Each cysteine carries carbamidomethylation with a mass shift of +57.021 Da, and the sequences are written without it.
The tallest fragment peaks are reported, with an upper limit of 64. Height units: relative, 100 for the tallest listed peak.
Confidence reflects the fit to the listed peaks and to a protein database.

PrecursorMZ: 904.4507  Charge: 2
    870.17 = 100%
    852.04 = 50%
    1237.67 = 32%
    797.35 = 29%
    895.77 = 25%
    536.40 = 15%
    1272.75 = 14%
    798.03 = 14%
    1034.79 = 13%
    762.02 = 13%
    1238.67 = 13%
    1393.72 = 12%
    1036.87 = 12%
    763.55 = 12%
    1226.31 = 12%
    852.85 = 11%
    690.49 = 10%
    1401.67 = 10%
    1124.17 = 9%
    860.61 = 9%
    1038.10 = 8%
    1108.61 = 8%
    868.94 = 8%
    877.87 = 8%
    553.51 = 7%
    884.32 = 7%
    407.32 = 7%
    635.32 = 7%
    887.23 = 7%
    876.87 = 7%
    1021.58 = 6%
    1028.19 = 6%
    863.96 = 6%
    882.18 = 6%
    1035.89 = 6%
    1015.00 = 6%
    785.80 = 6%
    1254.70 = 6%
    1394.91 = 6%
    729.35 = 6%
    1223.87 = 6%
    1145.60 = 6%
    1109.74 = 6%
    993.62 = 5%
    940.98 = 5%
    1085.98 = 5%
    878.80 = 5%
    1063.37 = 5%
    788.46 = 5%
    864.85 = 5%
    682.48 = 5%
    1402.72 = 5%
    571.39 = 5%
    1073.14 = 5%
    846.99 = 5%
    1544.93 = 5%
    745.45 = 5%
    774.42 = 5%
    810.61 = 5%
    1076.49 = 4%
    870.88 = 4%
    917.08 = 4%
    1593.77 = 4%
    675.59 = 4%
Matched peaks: y3 +FLK 407.32; y4 +E 536.40; y5 +V 635.32; y6 +Q 763.55; y8 +TE 993.62; y9 +D 1108.61; y10 +E 1237.67; y12 +GV 1393.72; y13²⁺ +E 762.02; y14 +A 1593.77; b6 571.39; b12 1272.75; b13 +E 1401.67; y6-H2O 745.45; b6-H2O 553.51; b7-H2O 682.48; b12-H2O 1254.70; a11 1145.60; b8-H2O or y14²⁺ 797.35; p-H2O²⁺ 895.77; y9 iso1 1109.74; y10 iso1 1238.67; y12 iso1 1394.91; b13 iso1 1402.72
Leading candidate: TIAEGVEDTEQVEFLK
Probability: 0.99
Bonds covered: 10 of 15
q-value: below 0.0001
Measured neutral mass: 1806.887 Da
Order not shown by the fragments: T1-I2, G5-V6, T9-E10, F14-K16

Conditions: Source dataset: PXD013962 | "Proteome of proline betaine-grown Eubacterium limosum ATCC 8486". Origin (species): Eubacterium limosum. Protease: trypsin. The experiment used Orbitrap Fusion as its mass spectrometer. Fragment masses are of low resolution, good to about 0.5 m/z.